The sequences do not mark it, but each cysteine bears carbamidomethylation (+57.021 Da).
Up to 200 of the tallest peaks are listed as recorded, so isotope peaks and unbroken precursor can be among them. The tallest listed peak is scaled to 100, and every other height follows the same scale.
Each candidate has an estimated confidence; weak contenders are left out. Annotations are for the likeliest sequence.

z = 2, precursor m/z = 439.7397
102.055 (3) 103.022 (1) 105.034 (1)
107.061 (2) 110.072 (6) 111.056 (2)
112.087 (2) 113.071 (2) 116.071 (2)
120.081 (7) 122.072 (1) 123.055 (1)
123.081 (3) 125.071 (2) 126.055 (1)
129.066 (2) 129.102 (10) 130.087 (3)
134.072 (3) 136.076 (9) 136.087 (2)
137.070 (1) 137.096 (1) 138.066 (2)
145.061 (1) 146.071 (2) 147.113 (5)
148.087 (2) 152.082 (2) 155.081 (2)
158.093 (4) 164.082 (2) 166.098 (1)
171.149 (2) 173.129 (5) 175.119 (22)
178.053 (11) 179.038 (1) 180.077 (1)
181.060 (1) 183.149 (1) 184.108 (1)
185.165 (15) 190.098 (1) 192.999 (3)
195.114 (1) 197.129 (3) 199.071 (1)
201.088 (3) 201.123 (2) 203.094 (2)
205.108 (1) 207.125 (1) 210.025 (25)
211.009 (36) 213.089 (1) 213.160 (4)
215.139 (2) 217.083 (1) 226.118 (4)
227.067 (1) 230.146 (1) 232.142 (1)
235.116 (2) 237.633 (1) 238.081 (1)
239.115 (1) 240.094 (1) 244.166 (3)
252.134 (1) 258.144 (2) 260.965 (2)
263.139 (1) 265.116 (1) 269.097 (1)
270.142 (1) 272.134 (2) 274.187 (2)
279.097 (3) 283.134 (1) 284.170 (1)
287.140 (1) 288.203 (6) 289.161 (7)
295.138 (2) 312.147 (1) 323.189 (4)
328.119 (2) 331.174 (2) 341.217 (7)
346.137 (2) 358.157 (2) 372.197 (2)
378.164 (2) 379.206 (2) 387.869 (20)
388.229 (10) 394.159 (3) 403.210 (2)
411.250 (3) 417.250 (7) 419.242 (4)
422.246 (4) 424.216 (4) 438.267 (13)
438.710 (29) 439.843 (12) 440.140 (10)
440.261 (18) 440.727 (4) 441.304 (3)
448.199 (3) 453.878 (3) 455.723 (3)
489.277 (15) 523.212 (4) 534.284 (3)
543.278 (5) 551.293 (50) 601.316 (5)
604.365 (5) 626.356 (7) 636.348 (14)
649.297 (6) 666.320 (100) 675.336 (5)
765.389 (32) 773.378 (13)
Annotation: 175.12 = y1 | 232.14 = y2 | 289.16 = y3 | 388.23 = y4 | 551.29 = y5 | 666.32 = y6 | 765.39 = y7 | 213.16 = b2 | 158.09 = y1-NH3 | 272.13 = y3-NH3 | 649.30 = y6-NH3 | 185.17 = a2 | 263.14 = YV internal | 279.10 = DY internal | 378.16 = VDY internal | 112.09 = R-NH3 immonium | 136.08 = Y immonium
Leading candidate: LVDYVGGR
Confidence: very high
Calculated monoisotopic mass: 877.4658 Da
Intensity explained: 37%
Bond coverage: 7 of 7
From protein: Uncharacterized protein (CHLRE_05g242858v5, A0A2K3DSE3)

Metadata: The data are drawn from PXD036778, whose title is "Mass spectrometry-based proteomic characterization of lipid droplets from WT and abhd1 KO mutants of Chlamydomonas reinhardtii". Sample: Chlamydomonas reinhardtii. The sample: material: isolated lipid droplets; treatment: nitrogen starvation; genotype: abhd1-2 knockout. Proteins were subjected to digestion with trypsin. Spectra were acquired on Q Exactive HF.